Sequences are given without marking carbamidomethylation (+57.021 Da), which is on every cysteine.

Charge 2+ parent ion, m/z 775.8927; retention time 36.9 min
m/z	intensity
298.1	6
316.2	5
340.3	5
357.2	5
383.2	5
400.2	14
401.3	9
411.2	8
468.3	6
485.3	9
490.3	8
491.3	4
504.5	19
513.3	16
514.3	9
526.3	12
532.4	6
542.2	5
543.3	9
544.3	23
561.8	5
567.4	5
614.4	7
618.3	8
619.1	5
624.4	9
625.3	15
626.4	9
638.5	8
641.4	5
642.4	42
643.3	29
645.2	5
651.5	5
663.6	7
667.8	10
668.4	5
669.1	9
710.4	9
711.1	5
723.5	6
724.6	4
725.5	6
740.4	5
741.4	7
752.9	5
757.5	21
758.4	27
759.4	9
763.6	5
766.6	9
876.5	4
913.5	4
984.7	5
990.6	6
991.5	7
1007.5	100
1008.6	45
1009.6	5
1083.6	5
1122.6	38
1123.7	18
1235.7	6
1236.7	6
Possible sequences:
#1 ESVLDPQGSAVQHAL: secure, 99%
Modifications: none
Monoisotopic mass: 1549.7736 Da
Precursor mass error: -1.8 ppm
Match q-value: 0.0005
Observed mass: 1549.771 Da
Specificity: one end was not made by the enzyme
Fragment annotation:
298.1	6	b3-H2O
316.2	5	b3
340.3	5	y3
357.2	5	none
383.2	5	none
400.2	14	none
401.3	9	none
411.2	8	b4-H2O
468.3	6	y4
485.3	9	none
490.3	8	none
491.3	4	none
504.5	19	y10²⁺
513.3	16	none
514.3	9	none
526.3	12	b5-H2O
532.4	6	none
542.2	5	none
543.3	9	none
544.3	23	b5
561.8	5	none
567.4	5	y5
614.4	7	none
618.3	8	y12²⁺
619.1	5	none
624.4	9	none
625.3	15	none
626.4	9	none
638.5	8	y6
641.4	5	b6
642.4	42	none
643.3	29	none
645.2	5	none
651.5	5	none
663.6	7	none
667.8	10	y13²⁺
668.4	5	none
669.1	9	none
710.4	9	b14²⁺
711.1	5	none
723.5	6	none
724.6	4	none
725.5	6	y7
740.4	5	none
741.4	7	a7
752.9	5	none
757.5	21	none
758.4	27	none
759.4	9	none
763.6	5	none
766.6	9	none
876.5	4	none
913.5	4	b9
984.7	5	b10
990.6	6	y10-NH3
991.5	7	none
1007.5	100	y10
1008.6	45	y10 M+1
1009.6	5	none
1083.6	5	b11
1122.6	38	y11
1123.7	18	y11 M+1
1235.7	6	y12
1236.7	6	none

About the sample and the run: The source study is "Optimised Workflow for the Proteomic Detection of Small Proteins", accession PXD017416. Organism(s): Bacillus subtilis subsp. subtilis str. 168. Sample conditions: strain: 168 trp+; material: cells (intracellular proteins); extract: Lys-C digest; method: LTQ Orbitrap Elite, CID. Fragmented using CID. Fragment tolerance: 0.5 m/z.